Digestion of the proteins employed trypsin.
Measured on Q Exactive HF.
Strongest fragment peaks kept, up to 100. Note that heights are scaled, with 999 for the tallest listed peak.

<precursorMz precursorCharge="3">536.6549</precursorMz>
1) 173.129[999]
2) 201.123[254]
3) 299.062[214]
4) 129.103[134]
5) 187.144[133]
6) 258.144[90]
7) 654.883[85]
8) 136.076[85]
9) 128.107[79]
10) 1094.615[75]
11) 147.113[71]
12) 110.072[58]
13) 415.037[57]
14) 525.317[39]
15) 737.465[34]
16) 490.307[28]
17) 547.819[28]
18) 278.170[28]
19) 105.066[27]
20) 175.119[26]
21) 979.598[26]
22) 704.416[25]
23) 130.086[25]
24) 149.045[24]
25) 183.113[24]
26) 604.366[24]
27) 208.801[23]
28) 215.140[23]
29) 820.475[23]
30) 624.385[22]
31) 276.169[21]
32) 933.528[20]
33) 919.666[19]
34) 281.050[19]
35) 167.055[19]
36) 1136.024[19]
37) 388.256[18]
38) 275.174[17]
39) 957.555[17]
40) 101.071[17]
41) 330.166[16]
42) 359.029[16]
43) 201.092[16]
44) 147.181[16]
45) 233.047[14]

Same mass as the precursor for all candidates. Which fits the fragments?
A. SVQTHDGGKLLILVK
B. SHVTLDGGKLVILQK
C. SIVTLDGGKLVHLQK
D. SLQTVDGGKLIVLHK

C

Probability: 0.99
Marked peaks: 147.113 = y1, 275.174 = y2, 388.256 = y3, 525.317 = y4, 624.385 = y5, 737.465 = y6, 979.598 = y9, 490.307 = y9 2+, 1094.615 = y10, 547.819 = y10 2+, 604.366 = y11 2+, 654.883 = y12 2+, 704.416 = y13 2+, 201.123 = b2, 129.103 = y1-H2O, 130.086 = y1-NH3, 258.144 = y2-NH3, 183.113 = b2-H2O, 173.129 = a2, 187.144 = internal TL-CO, 215.140 = internal TL, 330.166 = internal TLD, 101.071 = immonium Q, 110.072 = immonium H